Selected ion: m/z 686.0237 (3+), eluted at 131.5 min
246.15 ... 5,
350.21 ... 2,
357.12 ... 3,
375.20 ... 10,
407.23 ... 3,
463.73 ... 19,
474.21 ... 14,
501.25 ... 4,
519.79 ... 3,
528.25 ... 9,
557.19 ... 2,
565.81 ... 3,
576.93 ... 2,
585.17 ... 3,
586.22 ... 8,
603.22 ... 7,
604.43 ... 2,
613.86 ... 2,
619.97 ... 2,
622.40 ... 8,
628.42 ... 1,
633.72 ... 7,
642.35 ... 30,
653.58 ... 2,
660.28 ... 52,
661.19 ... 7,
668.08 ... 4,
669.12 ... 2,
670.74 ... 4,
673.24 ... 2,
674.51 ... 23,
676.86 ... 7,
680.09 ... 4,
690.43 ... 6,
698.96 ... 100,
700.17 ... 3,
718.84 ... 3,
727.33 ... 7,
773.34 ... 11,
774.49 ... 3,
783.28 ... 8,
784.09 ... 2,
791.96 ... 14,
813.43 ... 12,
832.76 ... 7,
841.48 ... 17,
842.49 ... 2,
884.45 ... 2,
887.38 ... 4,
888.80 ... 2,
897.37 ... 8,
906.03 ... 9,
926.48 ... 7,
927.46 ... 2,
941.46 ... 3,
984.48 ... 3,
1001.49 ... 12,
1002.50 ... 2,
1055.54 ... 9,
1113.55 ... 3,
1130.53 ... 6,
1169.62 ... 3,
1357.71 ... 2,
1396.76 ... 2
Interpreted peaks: 246.15 y_2; 375.20 y_3; 474.21 y_4; 603.22 y_5; 660.28 y_6; 773.34 y_7; 887.38 y_8; 1001.49 y_9; 501.25 y_9++; 1130.53 y_10; 565.81 y_10++; 622.40 y_11++; 1357.71 y_12; 813.43 b_5; 926.48 b_6; 463.73 b_6++; 1055.54 b_7; 528.25 b_7++; 1169.62 b_8; 642.35 b_9++; 1396.76 b_10; 698.96 b_10++; 791.96 b_12++; 841.48 b_13++; 906.03 b_14++; 941.46 b_15++; 357.12 y_3-H2O; 661.19 y_6 isotope; 774.49 y_7 isotope; 927.46 b_6 isotope; 1002.50 y_9 isotope
Top candidate: [+229.1629]-NQNINLENNLGEVEAR, 99%
Mods: a TMT 6/10/11-plex tag on the N-terminus | Chemical formula: C82[13C]4H143N26[15N]O31 | Theoretical neutral mass: 2055.0548 Da | Precursor error: -2.7 ppm | Matched intensity: 74% | Protein: Keratin, type I cytoskeletal 18 (Krt18, Q5BJY9) | Species: Rattus norvegicus | Order not shown by the fragments: N1-I4

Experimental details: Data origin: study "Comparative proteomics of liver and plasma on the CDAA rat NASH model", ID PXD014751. The material is from Rattus norvegicus. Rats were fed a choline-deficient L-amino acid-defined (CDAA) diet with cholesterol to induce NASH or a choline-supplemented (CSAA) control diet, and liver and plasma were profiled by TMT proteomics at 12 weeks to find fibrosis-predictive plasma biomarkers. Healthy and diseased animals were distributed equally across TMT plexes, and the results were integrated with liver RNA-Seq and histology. Liver homogenised, or plasma depleted of six abundant proteins; SDS denaturation, TCEP/iodoacetamide, acetone precipitation, trypsin/LysC digest, TMT labelling, high-pH reversed-phase fractionation into 8 fractions; nanoLC C18 75 cm, Orbitrap Fusion Lumos SPS-MS3. The proteins were cleaved with trypsin. Measured on Orbitrap Fusion Lumos (CID). The fragment scans are low resolution (about ±0.5 m/z).